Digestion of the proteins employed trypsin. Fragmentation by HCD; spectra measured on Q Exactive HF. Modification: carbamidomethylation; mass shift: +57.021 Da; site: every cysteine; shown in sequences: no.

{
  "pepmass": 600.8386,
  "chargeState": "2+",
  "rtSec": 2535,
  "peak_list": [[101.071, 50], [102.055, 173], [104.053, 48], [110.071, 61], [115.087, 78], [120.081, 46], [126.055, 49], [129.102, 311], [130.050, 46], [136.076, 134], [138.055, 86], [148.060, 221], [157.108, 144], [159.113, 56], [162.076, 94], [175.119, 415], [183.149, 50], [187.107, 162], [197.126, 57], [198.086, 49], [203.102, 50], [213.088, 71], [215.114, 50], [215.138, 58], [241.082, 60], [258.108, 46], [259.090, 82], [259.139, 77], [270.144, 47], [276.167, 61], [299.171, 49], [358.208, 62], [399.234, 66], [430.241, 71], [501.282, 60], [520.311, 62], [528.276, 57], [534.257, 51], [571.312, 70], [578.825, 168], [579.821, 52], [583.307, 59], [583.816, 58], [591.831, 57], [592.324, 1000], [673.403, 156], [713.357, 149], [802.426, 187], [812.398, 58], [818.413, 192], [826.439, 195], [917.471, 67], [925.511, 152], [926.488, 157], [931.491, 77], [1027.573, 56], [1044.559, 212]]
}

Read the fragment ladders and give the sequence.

Given a precursor m/z of 600.8386 and a charge of 2+, the neutral mass equals 1199.663 Da.

y series, C-terminal end first, starting from the mass of water plus a proton (19.018):
y1 175.119: +156.101 = R
y2 276.167: +101.048 = T
y ion 673.403: +397.236 = a gap, not read here
y ion 931.491: +258.088 = maybe E + E
y ion 1044.559: +113.068 = L/I
The gap from the last y ion to the whole peptide (MH+) is 156.11, which corresponds to R

Reading from the N-terminal end, the b series starts at a proton (1.007):
b ion 399.234: +398.227 = a gap, not read here
b ion 528.276: +129.042 = E
b ion 713.357: +185.081 = a mass that would fit A + N, or G + Q
b ion 826.439: +113.082 = L/I
b ion 925.511: +99.072 = V
The last b ion falls 257.15 short of MH+ minus water, which corresponds to a mass that would fit E + K, or R + T

From b 399.234, y 931.491 and the neutral mass: 129.05 = E

The steps fix RLEE[gap 185.081]LVTR, where a mass stands for residues that they leave open. Read L as L or I.

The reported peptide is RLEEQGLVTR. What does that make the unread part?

QG weighs 185.080, for the gap of 185.081.
Whole peptide: calculated 1199.662 Da, measured 1199.663.

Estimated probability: 99%
Annotated peaks: 101.071: immonium Q, 102.055: immonium E, 157.108: y1-H2O+, 175.119: y1+, 241.082: int. EE-H2O, 258.108: int. EQ, 259.090: int. EE, 259.139: y2-NH3+, 276.167: y2+, 299.171: int. QGL, 358.208: y3-NH3+, 399.234: b3+, 528.276: b4+, 591.831: parent-H2O++, 592.324: parent-NH3++, 673.403: y6+, 713.357: b6+, 826.439: b7+, 925.511: b8+, 931.491: y8+, 1044.559: y9+